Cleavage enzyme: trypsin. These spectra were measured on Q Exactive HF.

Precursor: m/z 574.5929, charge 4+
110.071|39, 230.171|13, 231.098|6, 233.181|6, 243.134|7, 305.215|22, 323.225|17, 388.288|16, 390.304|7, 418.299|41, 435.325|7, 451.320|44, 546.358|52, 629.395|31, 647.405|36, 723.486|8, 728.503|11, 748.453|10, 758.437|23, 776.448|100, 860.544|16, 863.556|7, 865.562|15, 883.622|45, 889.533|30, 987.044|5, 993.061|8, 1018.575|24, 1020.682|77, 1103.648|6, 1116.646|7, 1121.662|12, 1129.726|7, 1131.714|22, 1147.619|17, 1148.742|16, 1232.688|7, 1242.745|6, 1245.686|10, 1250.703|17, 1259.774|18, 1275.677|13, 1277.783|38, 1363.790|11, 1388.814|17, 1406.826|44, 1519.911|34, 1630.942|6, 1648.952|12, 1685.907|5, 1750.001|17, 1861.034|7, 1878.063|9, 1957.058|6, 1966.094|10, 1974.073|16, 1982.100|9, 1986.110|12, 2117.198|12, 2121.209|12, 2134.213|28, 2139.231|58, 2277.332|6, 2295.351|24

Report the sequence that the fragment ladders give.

Precursor (4+) at m/z 574.5929: neutral mass 2294.342 Da.

Take water plus a proton (19.018) as the start and read the y series from the C-terminus:
y1 451.320: +432.302 = K(+304.21)
y2 883.622: +432.302 = K(+304.21)
y3 1020.682: +137.060 = H
y4 1148.742: +128.060 = Q
y5 1277.783: +129.041 = E
y6 1406.826: +129.043 = E
y7 1519.911: +113.085 = L/I
y8 1648.952: +129.041 = E
y9 1750.001: +101.049 = T
y10 1878.063: +128.062 = Q
From the end of the y ladder to the whole peptide (MH+): 417.29 = L/I with the terminal +304.21

b ions, from the N-terminus, starting at a proton (1.007):
b1 418.299: +417.292 = L/I with the terminal +304.21
b2 546.358: +128.059 = Q
b3 647.405: +101.047 = T
b4 776.448: +129.043 = E
b5 889.533: +113.085 = L/I
b6 1018.575: +129.042 = E
b7 1147.619: +129.044 = E
b8 1275.677: +128.058 = Q
From the last b ion to the whole peptide (MH+, less water): 1001.66 = an open gap

matched_peptide = (+304.21)-LQTELEEQHK(+304.21)K(+304.21); calculated_mass = 2294.342 Da. The steps do not tell L from I, so the letters chosen there are not shown by the ladders.

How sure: 99%
Ions assigned: 451.320 = y1 | 883.622 = y2 | 1020.682 = y3 | 1148.742 = y4 | 1277.783 = y5 | 1406.826 = y6 | 1519.911 = y7 | 1648.952 = y8 | 1750.001 = y9 | 1878.063 = y10 | 418.299 = b1 | 546.358 = b2 | 647.405 = b3 | 776.448 = b4 | 889.533 = b5 | 1018.575 = b6 | 1147.619 = b7 | 1275.677 = b8 | 1131.714 = y4-17 | 1259.774 = y5-18 | 1388.814 = y6-18 | 1630.942 = y8-18 | 1861.034 = y10-17 | 629.395 = b3-18 | 758.437 = b4-18 | 390.304 = a1 | 748.453 = a4 | 2295.351 = parent | 231.098 = int(TE) | 243.134 = int(EL) | 110.071 = immonium H | 305.215 = tag ion